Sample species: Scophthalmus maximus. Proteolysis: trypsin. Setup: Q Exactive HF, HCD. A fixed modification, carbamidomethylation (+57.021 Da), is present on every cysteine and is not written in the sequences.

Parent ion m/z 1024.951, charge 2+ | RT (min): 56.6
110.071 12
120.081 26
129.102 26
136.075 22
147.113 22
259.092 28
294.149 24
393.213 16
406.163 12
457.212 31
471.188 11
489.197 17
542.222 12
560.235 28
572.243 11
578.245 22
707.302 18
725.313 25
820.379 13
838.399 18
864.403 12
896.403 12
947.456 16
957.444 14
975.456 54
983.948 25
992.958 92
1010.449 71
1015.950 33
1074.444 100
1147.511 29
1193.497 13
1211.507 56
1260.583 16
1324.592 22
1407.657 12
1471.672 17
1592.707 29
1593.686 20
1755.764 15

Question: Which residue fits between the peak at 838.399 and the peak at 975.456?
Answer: Peak-to-peak difference 137.057; matches histidine (H), residue mass 137.059.

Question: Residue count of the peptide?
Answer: Number of residues: 16.

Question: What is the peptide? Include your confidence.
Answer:
1. EEFTAFLHPEEFDYM[Oxidation]K (prob. 0.99)

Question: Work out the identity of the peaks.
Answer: y8 at 1074.444; precursor-CH4SO++ at 992.958; y8-CH4SO at 1010.449; y9 at 1211.507; b8 at 975.456; precursor-H2O++ at 1015.950; y3 at 457.212; b13 at 1592.707; y9-CH4SO at 1147.511; b5-H2O at 560.235; b2 at 259.092; y1-H2O at 129.102; immonium F at 120.081; b6 at 725.313; y2 at 294.149; immonium Y at 136.075; y10 at 1324.592; b5 at 578.245; y1 at 147.113; b6-H2O at 707.302; b7 at 838.399; y11 at 1471.672; b4-H2O at 489.197; y10-CH4SO at 1260.583; y3-CH4SO at 393.213; b14 at 1755.764; b8-H2O at 957.444; y9-H2O at 1193.497; b7-H2O at 820.379; y11-CH4SO at 1407.657; immonium H at 110.071; b3 at 406.163; y4 at 572.243

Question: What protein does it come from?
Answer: EF-hand domain-containing protein (F2P81_014477, A0A6A4SG01), residues 310 to 325; the same sequence is also encoded elsewhere (other genes: 2).

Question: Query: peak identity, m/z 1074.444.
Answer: m/z: 1074.444 | Ion: y8 | Description: the last 8 residues (PEEFDYMK), charge 1+